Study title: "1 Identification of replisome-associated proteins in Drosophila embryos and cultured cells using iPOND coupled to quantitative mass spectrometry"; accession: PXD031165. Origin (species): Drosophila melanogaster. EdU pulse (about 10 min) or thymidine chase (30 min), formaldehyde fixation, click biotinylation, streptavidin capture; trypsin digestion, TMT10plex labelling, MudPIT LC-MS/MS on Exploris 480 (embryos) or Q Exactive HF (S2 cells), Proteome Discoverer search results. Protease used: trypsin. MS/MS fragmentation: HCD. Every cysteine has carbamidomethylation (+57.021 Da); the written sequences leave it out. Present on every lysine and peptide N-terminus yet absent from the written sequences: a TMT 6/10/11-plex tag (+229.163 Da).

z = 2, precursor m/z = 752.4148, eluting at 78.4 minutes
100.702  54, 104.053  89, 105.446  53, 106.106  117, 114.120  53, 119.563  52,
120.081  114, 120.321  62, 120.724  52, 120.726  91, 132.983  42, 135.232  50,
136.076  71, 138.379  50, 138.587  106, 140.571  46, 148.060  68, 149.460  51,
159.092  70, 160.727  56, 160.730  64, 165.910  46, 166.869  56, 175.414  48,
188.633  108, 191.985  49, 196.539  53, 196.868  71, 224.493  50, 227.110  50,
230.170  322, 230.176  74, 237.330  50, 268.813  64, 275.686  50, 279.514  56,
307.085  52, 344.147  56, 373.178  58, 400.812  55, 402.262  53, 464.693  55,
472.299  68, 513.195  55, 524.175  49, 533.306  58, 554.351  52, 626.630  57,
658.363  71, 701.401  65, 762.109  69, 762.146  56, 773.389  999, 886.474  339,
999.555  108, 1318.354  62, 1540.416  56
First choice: LEGEDLIMIIE (very strong)
Calculated mass: 1502.8105 Da | Bonds covered: 6 of 10 | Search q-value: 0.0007 | Protein: Pyruvate carboxylase (Pcb, Q0E9E2) | Order not fixed by the main ion series: L1-E2, G3-E4, M8-I10
Matched peaks: {"b5": 773.389, "b6": 886.474, "intact tag": 230.170, "b7": 999.555, "immonium M": 104.053, "b4": 658.363, "y1": 148.060, "b2": 472.299}